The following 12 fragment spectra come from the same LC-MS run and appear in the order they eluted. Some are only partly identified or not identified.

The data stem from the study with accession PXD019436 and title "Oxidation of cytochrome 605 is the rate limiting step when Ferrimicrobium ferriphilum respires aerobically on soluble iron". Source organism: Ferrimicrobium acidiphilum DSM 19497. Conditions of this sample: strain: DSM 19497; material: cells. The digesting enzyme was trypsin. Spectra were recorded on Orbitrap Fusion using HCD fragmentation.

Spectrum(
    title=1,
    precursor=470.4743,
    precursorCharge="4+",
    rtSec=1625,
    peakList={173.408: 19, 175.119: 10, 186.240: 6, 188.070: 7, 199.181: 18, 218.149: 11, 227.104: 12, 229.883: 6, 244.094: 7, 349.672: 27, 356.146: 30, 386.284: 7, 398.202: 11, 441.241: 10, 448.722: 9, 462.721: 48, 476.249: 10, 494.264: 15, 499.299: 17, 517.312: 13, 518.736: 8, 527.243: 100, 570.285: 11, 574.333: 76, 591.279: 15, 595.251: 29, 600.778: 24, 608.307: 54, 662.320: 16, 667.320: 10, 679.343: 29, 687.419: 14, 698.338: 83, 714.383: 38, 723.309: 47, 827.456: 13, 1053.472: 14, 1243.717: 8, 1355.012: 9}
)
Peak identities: b8^2 at 527.243, b5 at 698.338, y5 at 608.307, b7^2 at 462.721, internal PEE at 356.146, y6 at 679.343, b5^2 at 349.672, b9^2 at 600.778, y6-17 at 662.320, y10^2 at 591.279, y4 at 494.264, b8 at 1053.472, internal PE at 227.104, y2 at 218.149, b4 at 570.285, b6^2 at 398.202, b3 at 441.241, y4-18 at 476.249, b8-17^2 at 518.736, internal NE at 244.094
First choice: RFHQ[Deamidated]QPEEFANEFAK
Estimated confidence: favoured
Other contenders: RFHQQ[Deamidated]PEEFANEFAK [outside chance]
Source protein: Catalase-peroxidase (katG, A0A0D8FQQ1)

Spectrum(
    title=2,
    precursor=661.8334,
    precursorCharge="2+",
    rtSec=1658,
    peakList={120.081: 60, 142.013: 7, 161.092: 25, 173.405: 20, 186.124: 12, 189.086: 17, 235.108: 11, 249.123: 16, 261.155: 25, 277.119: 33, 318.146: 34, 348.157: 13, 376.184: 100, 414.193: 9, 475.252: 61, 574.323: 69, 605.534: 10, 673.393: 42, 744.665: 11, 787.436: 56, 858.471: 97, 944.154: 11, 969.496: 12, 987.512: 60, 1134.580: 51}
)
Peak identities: y4 at 376.184, y9 at 858.471, y6 at 574.323, y5 at 475.252, immonium F at 120.081, y10 at 987.512, y8 at 787.436, y11 at 1134.580, y7 at 673.393, b3-18 at 318.146, internal FE at 277.119, a2 at 161.092, y3 at 261.155, b2 at 189.086, internal FE-28 at 249.123, internal FEA at 348.157, y10-18 at 969.496, y2-18 at 186.124, internal SF at 235.108
First choice: TSFEANVVVN[Deamidated]GGK
Estimated confidence: secure
Modified residues: deamidation on N10 | Precursor mass error: +0.6 ppm | Source protein: Cytochrome c-type biogenesis protein CcmF (ccmF, A0A0D8FSX0) | Residues whose order the peaks leave open: T1-S2, G11-K13

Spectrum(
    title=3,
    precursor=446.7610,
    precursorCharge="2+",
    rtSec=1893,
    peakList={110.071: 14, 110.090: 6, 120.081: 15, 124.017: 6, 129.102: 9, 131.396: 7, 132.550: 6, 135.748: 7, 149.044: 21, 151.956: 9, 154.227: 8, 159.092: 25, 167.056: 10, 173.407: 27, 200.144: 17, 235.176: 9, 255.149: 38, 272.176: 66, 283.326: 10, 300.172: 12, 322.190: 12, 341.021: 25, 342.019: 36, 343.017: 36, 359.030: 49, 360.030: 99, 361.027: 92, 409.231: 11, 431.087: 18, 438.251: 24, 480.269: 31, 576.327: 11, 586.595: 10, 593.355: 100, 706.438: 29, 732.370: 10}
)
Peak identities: y5 at 593.355, y2 at 272.176, y2-17 at 255.149, y4 at 480.269, y6 at 706.438, immonium W at 159.092, p-17^2 at 438.251, immonium H at 110.071, b2 at 300.172, internal LAH at 322.190, y5-17 at 576.327, y3 at 409.231
First choice: WLLAHPR
Estimated confidence: secure
Modified residues: none | Precursor mass error: -0.5 ppm | Specificity: one end was not made by the enzyme | Residues whose order the peaks leave open: P6-R7

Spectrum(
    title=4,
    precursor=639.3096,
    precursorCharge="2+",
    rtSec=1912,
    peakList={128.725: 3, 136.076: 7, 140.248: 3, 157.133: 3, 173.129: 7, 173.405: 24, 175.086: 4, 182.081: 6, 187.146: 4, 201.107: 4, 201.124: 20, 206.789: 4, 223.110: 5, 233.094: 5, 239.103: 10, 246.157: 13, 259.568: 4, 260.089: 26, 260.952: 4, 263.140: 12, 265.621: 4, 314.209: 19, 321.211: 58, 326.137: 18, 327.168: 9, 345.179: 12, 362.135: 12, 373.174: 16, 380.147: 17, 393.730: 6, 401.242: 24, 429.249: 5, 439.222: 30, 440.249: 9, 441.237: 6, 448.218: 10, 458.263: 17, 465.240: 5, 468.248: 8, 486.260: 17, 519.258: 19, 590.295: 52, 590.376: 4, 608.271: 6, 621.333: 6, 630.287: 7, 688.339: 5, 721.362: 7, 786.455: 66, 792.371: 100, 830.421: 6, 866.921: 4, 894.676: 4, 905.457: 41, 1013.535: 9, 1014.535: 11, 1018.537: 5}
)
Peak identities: y7 at 792.371, y6 at 590.295, y8 at 905.457, b3 at 260.089, y5 at 519.258, b5 at 486.260, a5 at 458.263, b4 at 373.174, y2 at 246.157, a4 at 345.179, y4 at 448.218, b5-18 at 468.248, b8 at 830.421, y9 at 1018.537, b6 at 688.339
First choice: SGDLLW[Oxidation]AASDAR
Estimated confidence: probable
Modified residues: oxidation on W6 | Precursor mass error: -0.1 ppm | Source protein: Pyruvate dehydrogenase E1 component (aceE, A0A0D8FY29) | Residues whose order the peaks leave open: S1-D3, S9-D10, A11-R12

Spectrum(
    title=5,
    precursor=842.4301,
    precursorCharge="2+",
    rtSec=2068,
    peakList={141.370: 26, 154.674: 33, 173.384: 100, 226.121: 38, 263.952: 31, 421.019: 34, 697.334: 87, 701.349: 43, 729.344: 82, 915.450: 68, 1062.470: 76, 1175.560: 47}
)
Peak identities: y8 at 697.334, y15^2 at 729.344, y11 at 1062.470, y10 at 915.450, y12 at 1175.560, internal PQ at 226.121
First choice: LLGPQLM[Oxidation]FAGGGHPTTA
Estimated confidence: probable
Modified residues: oxidation on M7 | Precursor mass error: +0.4 ppm | Source protein: Prolipoprotein diacylglyceryl transferase (lgt, A0A0D8FWM8) | Specificity: one end was not made by the enzyme | Residues whose order the peaks leave open: G3-Q5, F8-A9, G10-A17

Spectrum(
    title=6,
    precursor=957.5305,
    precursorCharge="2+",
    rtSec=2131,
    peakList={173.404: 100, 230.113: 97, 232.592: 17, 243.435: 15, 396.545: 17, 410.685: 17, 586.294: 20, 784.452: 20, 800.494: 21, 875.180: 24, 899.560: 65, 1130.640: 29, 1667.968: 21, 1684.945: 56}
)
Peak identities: y2 at 230.113, b9 at 899.560, b18 at 1684.945, b12 at 1130.640, b8 at 800.494
First choice: KGSTVTLLVSSGPASVTVPN
Estimated confidence: uncertain

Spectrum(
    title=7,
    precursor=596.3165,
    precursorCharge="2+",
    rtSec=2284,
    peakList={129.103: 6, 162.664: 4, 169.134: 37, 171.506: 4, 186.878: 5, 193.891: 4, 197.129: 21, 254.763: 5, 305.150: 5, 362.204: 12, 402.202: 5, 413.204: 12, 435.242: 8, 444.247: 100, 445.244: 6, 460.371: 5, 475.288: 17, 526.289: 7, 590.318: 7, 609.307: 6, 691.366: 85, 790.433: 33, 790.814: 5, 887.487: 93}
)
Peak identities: y5 at 444.247, b6 at 691.366, b5 at 590.318
First choice: FEVLTTGLGASP
Estimated confidence: outside chance

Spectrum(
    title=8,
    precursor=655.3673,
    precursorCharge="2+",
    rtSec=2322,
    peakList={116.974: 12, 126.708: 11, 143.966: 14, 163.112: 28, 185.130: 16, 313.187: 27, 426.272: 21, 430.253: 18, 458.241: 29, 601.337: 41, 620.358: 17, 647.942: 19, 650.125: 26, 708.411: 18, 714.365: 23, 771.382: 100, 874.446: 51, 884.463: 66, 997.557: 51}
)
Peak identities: y7 at 771.382, y8 at 884.463, y9 at 997.557, b3 at 313.187, y6 at 714.365, b4 at 426.272, b2 at 185.130
First choice: AIQILGGYGYVR
Estimated confidence: probable
Modified residues: none | Precursor mass error: +0.8 ppm | Source protein: Acyl-CoA dehydrogenase (acdA4, A0A0D8FTX5) | Specificity: one end was not made by the enzyme | Residues whose order the peaks leave open: A1-I2, G7-R12

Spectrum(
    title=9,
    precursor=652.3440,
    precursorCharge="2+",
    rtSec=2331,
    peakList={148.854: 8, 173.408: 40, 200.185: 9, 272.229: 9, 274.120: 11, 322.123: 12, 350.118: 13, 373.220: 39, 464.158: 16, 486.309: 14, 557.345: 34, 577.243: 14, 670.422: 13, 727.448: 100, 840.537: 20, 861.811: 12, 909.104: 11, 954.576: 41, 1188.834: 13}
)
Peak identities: y7 at 727.448, y9 at 954.576, y3 at 373.220, y5 at 557.345, y8 at 840.537, b3 at 464.158, y4 at 486.309, b4 at 577.243, b2 at 350.118, y6 at 670.422, a2 at 322.123
First choice: W[Dioxidation]MNLGLALPTR
Estimated confidence: favoured
Other contenders: WM[Dioxidation]NLGLALPTR [outside chance]
Source protein: Multiple sugar-binding protein (msmE, A0A0D8FU92)

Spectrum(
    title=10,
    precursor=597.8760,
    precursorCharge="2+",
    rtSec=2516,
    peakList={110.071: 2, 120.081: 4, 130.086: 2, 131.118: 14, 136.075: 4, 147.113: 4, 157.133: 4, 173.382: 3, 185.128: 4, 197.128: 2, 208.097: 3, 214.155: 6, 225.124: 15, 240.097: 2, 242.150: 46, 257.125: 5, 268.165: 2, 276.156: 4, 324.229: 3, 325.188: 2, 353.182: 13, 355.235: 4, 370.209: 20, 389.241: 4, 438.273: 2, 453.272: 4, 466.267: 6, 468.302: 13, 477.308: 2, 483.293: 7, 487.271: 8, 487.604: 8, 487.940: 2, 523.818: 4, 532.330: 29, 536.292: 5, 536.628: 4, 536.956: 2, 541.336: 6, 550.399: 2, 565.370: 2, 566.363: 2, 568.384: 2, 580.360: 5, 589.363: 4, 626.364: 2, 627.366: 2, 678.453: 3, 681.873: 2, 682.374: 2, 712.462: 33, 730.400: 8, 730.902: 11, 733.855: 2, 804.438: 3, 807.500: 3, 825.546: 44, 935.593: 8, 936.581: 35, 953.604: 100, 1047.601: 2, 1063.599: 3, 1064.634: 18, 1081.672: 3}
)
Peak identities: y8 at 953.604, b2 at 242.150, y7 at 825.546, y8-17 at 936.581, y6 at 712.462, y9-18^2 at 532.330, b3 at 370.209, y9-17 at 1064.634, b2-17 at 225.124, y8-18^2 at 468.302, b3-17 at 353.182, y8-18 at 935.593, b4 at 483.293, b4-17 at 466.267, a2 at 214.155, y9^2 at 541.336, internal QQ at 257.125, y3 at 389.241, p-17^2 at 589.363, y2 at 276.156, y1 at 147.113, internal QLL at 355.235, internal PLLE at 453.272, y9 at 1081.672, internal LLP at 324.229, y8^2 at 477.308, y1-17 at 130.086
First choice: IQQLLPLLEK
Estimated confidence: secure
Modified residues: none | Precursor mass error: -0.8 ppm | Source protein: Chaperonin GroEL (groEL2, A0A0D8FX83) | Specificity: one end was not made by the enzyme | Residues whose order the peaks leave open: L5-L7

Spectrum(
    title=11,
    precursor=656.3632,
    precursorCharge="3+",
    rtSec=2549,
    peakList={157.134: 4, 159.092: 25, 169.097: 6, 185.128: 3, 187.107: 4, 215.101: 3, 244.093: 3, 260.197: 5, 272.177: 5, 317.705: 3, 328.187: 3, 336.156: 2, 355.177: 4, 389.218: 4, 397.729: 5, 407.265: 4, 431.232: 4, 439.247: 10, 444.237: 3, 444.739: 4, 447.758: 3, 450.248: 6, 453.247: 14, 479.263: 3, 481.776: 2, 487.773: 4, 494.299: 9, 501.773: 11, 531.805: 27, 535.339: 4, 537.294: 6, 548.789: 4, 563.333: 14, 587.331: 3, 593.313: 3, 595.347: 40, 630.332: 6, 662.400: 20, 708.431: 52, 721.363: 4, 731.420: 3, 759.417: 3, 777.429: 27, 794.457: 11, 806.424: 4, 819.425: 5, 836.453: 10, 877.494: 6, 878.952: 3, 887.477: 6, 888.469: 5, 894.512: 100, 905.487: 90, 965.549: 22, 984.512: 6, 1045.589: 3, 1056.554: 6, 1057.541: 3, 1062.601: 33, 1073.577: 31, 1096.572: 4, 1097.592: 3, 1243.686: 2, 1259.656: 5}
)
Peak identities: y7 at 894.512, b8 at 905.487, y6 at 708.431, y5 at 595.347, y9 at 1062.601, b10 at 1073.577, y9^2 at 531.805, b7 at 777.429, immonium W at 159.092, y8 at 965.549, b6 at 662.400, b5 at 563.333, b8^2 at 453.247, b9^2 at 501.773, y7-17^2 at 439.247, y4 at 494.299, internal PA at 169.097, b11^2 at 630.332, b10-17 at 1056.554, a8 at 877.494, b8-18 at 887.477, b4 at 450.248, b10^2 at 537.294, b11 at 1259.656, y2 at 260.197, y3 at 407.265, b8-17^2 at 444.739, b7^2 at 389.218, internal PAW at 355.177, internal VD-28 at 187.107, a2 at 157.134, a5 at 535.339, internal VD at 215.101, y7^2 at 447.758, b8-18^2 at 444.237, internal LVD at 328.187, a10 at 1045.589, y13^2 at 759.417, b2 at 185.128, internal DQ at 244.093, internal TSF at 336.156
First choice: ALQHLVDQPAWITSFLK
Estimated confidence: secure
Modified residues: none | Precursor mass error: +0.1 ppm | Source protein: Periplasmic oligopeptide-binding protein (oppA, A0A0D8FXN5) | Specificity: one end was not made by the enzyme | Residues whose order the peaks leave open: A1-L2, Q3-H4, L16-K17

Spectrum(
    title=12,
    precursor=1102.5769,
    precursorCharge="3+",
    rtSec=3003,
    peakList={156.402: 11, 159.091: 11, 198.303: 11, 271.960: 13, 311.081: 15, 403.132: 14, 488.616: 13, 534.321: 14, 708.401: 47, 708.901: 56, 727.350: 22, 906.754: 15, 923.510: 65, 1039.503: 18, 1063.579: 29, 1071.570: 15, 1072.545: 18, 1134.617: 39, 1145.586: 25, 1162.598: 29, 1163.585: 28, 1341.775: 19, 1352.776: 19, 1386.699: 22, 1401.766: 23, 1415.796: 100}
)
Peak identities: y14 at 1415.796, y14^2 iso1 at 708.901, y14^2 at 708.401, y11 at 1134.617, y10 at 1063.579, b10 at 1162.598, y20^2 at 1071.570, immonium W at 159.091
First choice: LLTGYNVNTWPVTNWEPALAQTVM[Oxidation]SGLLAK picked at isotope +2
Estimated confidence: uncertain